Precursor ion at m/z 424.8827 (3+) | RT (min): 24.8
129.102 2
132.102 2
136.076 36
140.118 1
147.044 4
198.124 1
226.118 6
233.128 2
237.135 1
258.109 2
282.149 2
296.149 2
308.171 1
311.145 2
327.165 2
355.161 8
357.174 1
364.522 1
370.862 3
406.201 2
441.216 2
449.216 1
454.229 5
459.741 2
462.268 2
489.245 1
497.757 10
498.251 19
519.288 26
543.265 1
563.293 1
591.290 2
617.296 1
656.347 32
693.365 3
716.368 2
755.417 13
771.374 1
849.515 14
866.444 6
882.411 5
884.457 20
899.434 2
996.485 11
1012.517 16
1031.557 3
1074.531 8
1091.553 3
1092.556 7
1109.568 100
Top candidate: YPQEVHGSSRL
Conf.: 0.99
Molecular formula: C55H85N17O18
Calculated monoisotopic mass: 1271.6258 Da
Precursor mass error: +0.3 ppm
Explained intensity: 78%
Protein: Transcription factor 20 (TCF20, Q9UGU0)
Location: 17-27
Neutral mass: 1271.626 Da
Residues the ladder does not order: S8-R10
Ions assigned: y1 +L (132.102), y4 +SSR (462.268), y5 +G (519.288), y6 +H (656.347), y7 +V (755.417), y8 +E (884.457), y9 +Q (1012.517), y10 +P (1109.568), b5 (617.296), y8-H2O (866.444), y9-H2O++ (497.757), y9-NH3++ (498.251), y10-H2O (1091.553), a2 (233.128), int(PQ-CO) (198.124), int(PQ) (226.118), int(VH) (237.135), int(QE) (258.109), int(PQE) (355.161), int(QEV) (357.174), int(PQEV) (454.229), int(PQEVH) (591.290), Imm-Y (136.076)

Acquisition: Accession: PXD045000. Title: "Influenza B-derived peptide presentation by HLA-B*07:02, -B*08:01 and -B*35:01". The material is from Homo sapiens. The peptides went into the measurement without being digested by a protease. Acquisition was done on Q Exactive.